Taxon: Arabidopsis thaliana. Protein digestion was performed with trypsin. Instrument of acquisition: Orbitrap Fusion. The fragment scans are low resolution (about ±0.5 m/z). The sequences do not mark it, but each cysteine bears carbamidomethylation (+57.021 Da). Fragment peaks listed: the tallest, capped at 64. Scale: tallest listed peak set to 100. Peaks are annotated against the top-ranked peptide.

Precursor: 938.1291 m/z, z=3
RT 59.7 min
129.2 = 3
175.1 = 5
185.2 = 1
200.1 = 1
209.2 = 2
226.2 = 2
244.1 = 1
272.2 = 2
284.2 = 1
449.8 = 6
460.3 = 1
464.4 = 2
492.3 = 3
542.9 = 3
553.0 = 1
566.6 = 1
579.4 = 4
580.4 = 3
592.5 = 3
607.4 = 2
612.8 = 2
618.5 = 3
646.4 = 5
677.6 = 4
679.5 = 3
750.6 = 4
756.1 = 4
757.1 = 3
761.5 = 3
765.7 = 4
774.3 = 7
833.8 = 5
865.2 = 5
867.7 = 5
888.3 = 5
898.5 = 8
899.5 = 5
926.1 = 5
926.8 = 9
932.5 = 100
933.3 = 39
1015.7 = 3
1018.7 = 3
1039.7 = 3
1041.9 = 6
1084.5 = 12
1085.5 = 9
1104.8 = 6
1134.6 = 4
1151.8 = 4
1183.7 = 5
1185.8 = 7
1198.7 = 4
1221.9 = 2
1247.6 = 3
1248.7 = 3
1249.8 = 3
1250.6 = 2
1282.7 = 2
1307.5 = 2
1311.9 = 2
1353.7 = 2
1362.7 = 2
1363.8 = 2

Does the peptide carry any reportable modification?
None.

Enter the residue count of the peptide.
Residues: 24.

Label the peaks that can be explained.
y1 +R = 175.1 | y3 +VW = 460.3 | y5 +GE = 646.4 | y6 +D = 761.5 | y7 +H = 898.5 | y7++ = 449.8 | y8 +W = 1084.5 | y8++ = 542.9 | y9 +V = 1183.7 | y9++ = 592.5 | y10 +V = 1282.7 | y11 +A = 1353.7 | y18++ = 1039.7 | y20++ +YE = 1185.8 | b2 +QA = 200.1 | b16++ = 865.2 | precursor-H2O+++ = 932.5 | y7 isotope = 899.5 | y8 isotope = 1085.5

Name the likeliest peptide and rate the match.
QADKYEDKGPVIDAVVWHDGEVWR (confident)

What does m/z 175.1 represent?
m/z 175.1 represents y1, namely the last residue (R), charge 1+.

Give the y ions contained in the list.
y1, y3, y5, y6, y7, y8, y9, y10, y11, y18 and y20.

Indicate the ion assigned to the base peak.
The m/z 932.5 peak is precursor-H2O+++, meaning the whole peptide after loss of water.